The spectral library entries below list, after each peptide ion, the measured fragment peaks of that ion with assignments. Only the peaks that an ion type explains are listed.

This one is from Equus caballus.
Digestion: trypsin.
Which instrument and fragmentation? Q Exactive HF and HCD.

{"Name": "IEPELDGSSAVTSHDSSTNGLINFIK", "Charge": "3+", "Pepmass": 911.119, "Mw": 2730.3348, "m_z": [215.139, 243.134, 260.197, 340.188, 407.266, 455.212, 521.313, 634.401, 723.377, 817.411, 817.912, 989.496, 1009.498, 1018.017, 1018.511, 1067.022, 1075.531, 1106.630, 1123.566, 1132.073, 1132.565, 1193.656, 1196.593, 1236.609, 1245.098, 1308.682, 1445.721, 1532.784, 1633.813, 1634.830], "relInt": [725, 455, 103, 360, 109, 443, 220, 118, 83, 124, 187, 98, 83, 357, 625, 127, 460, 102, 146, 452, 999, 170, 123, 93, 286, 194, 101, 123, 128, 170], "annotation": ["a2", "b2", "y2", "b3", "y3", "int(PELD)", "y4", "y5", "y13^2+", "y15^2+", "y15^2+ 13C", "y19^2+", "y20-NH3^2+", "y20^2+", "y20^2+ 13C", "y21-NH3^2+", "y21^2+", "y10", "y22-NH3^2+", "y22^2+", "y22^2+ 13C", "y11", "y23^2+", "y24-NH3^2+", "y24^2+", "y12", "y13", "y14", "y15", "y15 13C"]}
Reliability: secure

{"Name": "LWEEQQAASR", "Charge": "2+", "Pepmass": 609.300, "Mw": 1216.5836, "m_z": [159.092, 175.120, 259.094, 262.151, 272.176, 288.135, 300.171, 316.130, 333.189, 404.225, 429.215, 532.283, 544.247, 643.316, 660.343, 771.380, 789.383, 900.411, 918.427, 1104.513], "relInt": [109, 40, 16, 50, 307, 17, 260, 65, 76, 111, 31, 133, 44, 22, 187, 19, 355, 100, 999, 95], "annotation": ["imm(W)", "y1", "int(EE)", "y2", "a2", "int(WE-CO)", "b2", "int(WE)", "y3", "y4", "b3", "y5", "y9-NH3^2+", "y6-NH3", "y6", "y7-H2O", "y7", "y8-H2O", "y8", "y9"]}
Reliability: secure